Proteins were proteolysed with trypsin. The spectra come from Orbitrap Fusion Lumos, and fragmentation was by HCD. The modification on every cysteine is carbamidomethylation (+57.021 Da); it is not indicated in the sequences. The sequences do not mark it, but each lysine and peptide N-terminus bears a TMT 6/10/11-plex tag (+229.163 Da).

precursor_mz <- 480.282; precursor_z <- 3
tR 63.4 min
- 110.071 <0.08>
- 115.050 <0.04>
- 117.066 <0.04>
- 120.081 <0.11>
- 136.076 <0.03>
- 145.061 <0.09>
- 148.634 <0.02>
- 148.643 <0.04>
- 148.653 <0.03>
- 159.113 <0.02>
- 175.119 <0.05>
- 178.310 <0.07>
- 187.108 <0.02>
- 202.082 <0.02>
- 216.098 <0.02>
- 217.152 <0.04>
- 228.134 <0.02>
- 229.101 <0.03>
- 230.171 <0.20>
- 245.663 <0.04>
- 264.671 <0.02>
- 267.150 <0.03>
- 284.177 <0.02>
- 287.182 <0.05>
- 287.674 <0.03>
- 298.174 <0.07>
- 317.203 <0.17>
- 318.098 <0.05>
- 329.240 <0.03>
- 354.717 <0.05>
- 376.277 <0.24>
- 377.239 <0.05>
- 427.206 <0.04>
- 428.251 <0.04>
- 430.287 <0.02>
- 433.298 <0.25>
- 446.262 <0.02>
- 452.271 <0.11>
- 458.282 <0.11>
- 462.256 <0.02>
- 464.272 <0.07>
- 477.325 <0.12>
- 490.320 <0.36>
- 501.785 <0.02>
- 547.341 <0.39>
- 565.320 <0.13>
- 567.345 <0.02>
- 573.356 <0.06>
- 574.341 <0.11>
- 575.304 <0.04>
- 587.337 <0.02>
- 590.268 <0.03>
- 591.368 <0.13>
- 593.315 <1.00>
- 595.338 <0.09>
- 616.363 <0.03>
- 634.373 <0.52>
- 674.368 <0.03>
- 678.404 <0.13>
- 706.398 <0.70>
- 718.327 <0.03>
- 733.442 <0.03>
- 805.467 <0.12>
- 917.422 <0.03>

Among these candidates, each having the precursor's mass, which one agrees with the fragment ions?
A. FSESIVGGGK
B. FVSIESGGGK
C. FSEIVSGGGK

C, which is FSEIVSGGGK.

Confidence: 99%
Ion assignments: 593.315 (b3) | 706.398 (b4) | 634.373 (y5) | 547.341 (y4) | 490.320 (y3) | 433.298 (y2) | 376.277 (y1) | 230.171 (cleaved tag) | 565.320 (a3) | 678.404 (a4) | 805.467 (b5) | 120.081 (imm F) | 145.061 (internal SG) | 464.272 (b2) | 377.239 (b1) | 115.050 (internal GG) | 117.066 (internal SG-CO) | 217.152 (y2^2) | 245.663 (y3^2) | 575.304 (b3-H2O) | 733.442 (y6) | 616.363 (y5-H2O) | 187.108 (internal VS) | 446.262 (b2-H2O) | 202.082 (internal SGG) | 159.113 (internal VS-CO)